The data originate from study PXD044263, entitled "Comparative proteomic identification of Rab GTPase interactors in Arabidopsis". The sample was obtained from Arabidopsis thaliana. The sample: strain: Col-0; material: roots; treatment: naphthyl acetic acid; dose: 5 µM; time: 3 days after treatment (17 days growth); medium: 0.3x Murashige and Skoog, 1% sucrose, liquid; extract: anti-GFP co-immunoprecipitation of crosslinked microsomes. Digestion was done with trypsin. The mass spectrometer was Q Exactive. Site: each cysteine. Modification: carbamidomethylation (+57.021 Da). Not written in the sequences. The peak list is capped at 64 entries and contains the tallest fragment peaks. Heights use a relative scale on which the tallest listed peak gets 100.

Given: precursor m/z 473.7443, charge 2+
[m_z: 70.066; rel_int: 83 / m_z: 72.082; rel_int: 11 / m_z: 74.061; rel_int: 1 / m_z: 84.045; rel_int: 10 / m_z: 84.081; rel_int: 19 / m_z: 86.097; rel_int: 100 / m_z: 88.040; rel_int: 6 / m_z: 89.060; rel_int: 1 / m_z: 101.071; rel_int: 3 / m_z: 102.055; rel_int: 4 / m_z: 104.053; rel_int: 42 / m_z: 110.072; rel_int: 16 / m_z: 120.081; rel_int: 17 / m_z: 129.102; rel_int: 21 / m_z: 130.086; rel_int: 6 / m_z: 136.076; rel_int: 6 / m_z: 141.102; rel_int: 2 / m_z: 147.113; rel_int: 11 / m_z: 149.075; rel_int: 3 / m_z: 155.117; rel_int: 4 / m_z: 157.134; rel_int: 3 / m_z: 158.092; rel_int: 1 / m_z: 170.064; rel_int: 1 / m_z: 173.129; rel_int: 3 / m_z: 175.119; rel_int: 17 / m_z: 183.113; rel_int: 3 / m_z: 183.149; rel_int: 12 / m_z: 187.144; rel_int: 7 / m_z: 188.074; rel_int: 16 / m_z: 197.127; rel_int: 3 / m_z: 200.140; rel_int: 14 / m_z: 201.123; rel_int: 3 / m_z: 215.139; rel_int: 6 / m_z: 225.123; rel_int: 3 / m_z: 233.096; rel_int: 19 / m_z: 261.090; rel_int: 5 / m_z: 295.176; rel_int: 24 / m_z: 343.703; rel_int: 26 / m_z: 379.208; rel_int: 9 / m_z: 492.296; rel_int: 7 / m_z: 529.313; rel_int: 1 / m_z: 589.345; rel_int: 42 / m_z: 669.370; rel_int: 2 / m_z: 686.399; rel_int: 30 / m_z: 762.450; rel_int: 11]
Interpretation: MEPPIGFR (0.99)
Theoretical neutral mass: 945.4742 Da
Mass error: -0.2 ppm
Bonds covered: 5 of 7
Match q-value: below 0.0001
Matched peaks:
70.066,imm P
84.045,imm E-H2O
86.097,imm L/I
102.055,imm E
104.053,imm M
120.081,imm F
158.092,y1-NH3
175.119,y1
233.096,a2
261.090,b2
295.176,y5++
343.703,y6++
379.208,y3
492.296,y4
589.345,y5
669.370,y6-NH3
686.399,y6